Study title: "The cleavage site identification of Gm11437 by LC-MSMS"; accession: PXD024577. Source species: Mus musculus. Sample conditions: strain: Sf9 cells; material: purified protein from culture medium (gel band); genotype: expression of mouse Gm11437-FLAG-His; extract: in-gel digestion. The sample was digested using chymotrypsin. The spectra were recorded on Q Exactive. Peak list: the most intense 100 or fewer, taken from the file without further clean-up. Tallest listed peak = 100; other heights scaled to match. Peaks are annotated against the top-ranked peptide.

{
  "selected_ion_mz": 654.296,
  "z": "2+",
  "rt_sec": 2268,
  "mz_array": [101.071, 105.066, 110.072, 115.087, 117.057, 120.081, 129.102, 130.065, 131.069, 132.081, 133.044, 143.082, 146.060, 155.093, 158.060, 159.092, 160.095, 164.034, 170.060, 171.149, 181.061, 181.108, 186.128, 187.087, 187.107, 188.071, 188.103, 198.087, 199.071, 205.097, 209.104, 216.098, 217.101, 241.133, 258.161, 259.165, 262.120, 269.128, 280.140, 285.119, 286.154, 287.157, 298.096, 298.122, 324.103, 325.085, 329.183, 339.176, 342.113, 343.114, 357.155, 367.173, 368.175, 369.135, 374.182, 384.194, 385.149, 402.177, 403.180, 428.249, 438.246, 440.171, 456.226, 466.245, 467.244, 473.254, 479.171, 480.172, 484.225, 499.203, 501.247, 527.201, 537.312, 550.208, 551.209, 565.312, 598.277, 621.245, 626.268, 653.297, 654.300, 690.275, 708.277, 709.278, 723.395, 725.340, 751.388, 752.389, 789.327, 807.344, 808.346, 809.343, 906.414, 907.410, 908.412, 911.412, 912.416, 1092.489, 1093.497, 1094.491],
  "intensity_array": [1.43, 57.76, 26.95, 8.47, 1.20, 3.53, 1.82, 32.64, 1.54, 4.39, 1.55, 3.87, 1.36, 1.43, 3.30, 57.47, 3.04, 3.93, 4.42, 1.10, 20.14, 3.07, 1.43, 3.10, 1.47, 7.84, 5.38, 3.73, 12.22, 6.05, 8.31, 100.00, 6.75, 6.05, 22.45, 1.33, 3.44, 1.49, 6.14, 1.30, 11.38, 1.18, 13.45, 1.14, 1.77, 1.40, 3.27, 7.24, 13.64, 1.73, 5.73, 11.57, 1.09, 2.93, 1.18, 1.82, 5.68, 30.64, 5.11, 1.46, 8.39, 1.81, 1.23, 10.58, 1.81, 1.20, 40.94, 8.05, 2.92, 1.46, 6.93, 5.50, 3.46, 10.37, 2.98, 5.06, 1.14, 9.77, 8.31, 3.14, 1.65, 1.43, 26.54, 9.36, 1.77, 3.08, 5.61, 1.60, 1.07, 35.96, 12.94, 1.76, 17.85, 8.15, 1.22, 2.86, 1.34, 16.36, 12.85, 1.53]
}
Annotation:
342.113,y2
479.171,y3
550.208,y4
621.245,y5
708.277,y6
807.344,y7
906.414,y8
1092.489,y9
216.098,b2
402.177,b3
501.247,b4
324.103,y2-H2O
789.327,y7-H2O
198.087,b2-H2O
199.071,b2-NH3
385.149,b3-NH3
188.103,a2
374.182,a3
473.254,a4
654.300,precursor(2+)
115.087,internal-AA-CO
143.082,internal-AA
181.108,internal-AH-CO
187.107,internal-VS
209.104,internal-AH
258.161,internal-WV-CO
280.140,internal-AAH
286.154,internal-WV
298.096,internal-HC(+57.02)
329.183,internal-VSAA
367.173,internal-SAAH
369.135,internal-AHC(+57.02)
440.171,internal-AAHC(+57.02)
101.071,imm. Q
110.072,imm. H
133.044,imm. C(cam)
159.092,imm. W
160.095,imm. W iso1
217.101,b2 iso1
259.165,internal-WV-CO iso1
287.157,internal-WV iso1
343.114,y2 iso1
368.175,internal-SAAH iso1
403.180,b3 iso1
480.172,y3 iso1
551.209,y4 iso1
709.278,y6 iso1
808.346,y7 iso1
809.343,y7 iso2
907.410,y8 iso1
908.412,y8 iso2
1093.497,y9 iso1
1094.491,y9 iso2
Likeliest peptide: SQWVVSAAHC(+57.02)Y
How sure: 99%
Explained intensity: 70%
Bond coverage: 8 of 10
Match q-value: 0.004
Peptide ends: one end was not made by the enzyme
Residues the ladder does not order: S1-Q2, C10-Y11